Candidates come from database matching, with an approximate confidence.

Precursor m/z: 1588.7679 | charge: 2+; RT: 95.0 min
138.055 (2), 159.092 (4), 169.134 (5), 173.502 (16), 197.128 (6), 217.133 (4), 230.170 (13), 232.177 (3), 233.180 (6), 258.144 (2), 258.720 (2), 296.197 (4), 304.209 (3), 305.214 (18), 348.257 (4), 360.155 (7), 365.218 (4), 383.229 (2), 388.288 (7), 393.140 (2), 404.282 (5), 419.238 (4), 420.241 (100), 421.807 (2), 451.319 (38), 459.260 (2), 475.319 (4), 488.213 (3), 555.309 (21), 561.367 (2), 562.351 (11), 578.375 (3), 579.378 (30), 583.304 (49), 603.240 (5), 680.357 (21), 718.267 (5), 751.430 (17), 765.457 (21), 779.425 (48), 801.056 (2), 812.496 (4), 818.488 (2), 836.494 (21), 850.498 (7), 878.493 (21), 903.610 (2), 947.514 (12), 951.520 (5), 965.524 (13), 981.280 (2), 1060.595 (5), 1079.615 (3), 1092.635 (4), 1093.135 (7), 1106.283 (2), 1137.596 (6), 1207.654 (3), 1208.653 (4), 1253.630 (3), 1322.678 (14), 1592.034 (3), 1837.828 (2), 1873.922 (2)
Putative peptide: (+304.21)-DYPVVSIEDPFDQDDWDAWQK(+304.21)
Match probability: 99%
Alternative assignments: nothing close
PTMs: a TMTpro tag on the N-terminus and a TMTpro tag on K21; Explained intensity: 82%; Backbone bonds with an ion: 14 of 20; Precursor neutral mass: 3175.521 Da; Residues the ladder does not order: I7-E8, P10-D15
Assignments:
- 159.092: imm. W
- 169.134: internal PV-28
- 197.128: internal PV
- 296.197: internal PVV
- 305.214: whole tag
- 360.155: internal DPF
- 383.229: internal PVVS
- 420.241: b1
- 451.319: y1
- 459.260: internal YPVV
- 488.213: internal PFDQ
- 555.309: a2
- 561.367: y2-18
- 562.351: y2-17
- 579.378: y2
- 583.304: b2
- 603.240: internal PFDQD
- 680.357: b3
- 718.267: internal PFDQDD
- 751.430: a4
- 765.457: y3
- 779.425: b4
- 818.488: y4-18
- 836.494: y4
- 850.498: a5
- 878.493: b5
- 947.514: b6-18
- 951.520: y5
- 965.524: b6
- 1060.595: b7-18
- 1137.596: y6
- 1207.654: b8
- 1208.653: b8 M+1
- 1322.678: b9
- 1837.828: y12-17

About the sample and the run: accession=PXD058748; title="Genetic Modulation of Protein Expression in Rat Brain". Sample from Rattus norvegicus. Whole brain lysed in urea, Lys-C and trypsin digestion, 11-plex or 16-plex TMT labelling, offline basic reversed-phase fractionation, acidic LC-MS/MS on Orbitrap Fusion. Experimental condition: material: whole brain. Digestion enzyme: trypsin. Instrument: Orbitrap Fusion (fragmentation by HCD).